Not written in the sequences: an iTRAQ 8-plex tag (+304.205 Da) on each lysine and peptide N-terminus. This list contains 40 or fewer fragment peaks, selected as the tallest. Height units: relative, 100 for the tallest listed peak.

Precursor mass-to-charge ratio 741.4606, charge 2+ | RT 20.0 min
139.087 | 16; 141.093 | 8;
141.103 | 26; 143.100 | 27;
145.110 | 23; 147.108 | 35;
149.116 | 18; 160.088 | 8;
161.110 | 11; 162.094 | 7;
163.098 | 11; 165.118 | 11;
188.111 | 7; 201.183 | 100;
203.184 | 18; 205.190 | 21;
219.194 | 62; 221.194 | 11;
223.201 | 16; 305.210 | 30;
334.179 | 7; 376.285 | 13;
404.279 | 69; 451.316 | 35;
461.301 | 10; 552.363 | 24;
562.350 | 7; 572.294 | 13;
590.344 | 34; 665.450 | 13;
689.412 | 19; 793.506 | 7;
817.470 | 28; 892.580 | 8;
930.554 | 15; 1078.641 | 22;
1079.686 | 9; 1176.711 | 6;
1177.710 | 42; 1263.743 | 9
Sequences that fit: {"VGEVQITK": 0.99}
Modified residues: only the fixed ones
Chemical formula: C52[13C]14H116N16[15N]2O19
Calculated monoisotopic mass: 1480.9075 Da
Intensity explained: 39%
Bonds covered: 7 of 7
Fragment matches: 404.279 (b1), 451.316 (y1), 590.344 (b3), 305.210 (whole tag), 817.470 (b5), 552.363 (y2), 1078.641 (y7), 689.412 (b4), 930.554 (b6), 665.450 (y3), 376.285 (a1), 461.301 (b2), 892.580 (y5), 793.506 (y4), 562.350 (a3)

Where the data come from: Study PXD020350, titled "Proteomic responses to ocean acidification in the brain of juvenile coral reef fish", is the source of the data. Taxonomy: Acanthochromis polyacanthus. Proteins were digested with trypsin. Instrument | Q Exactive HF.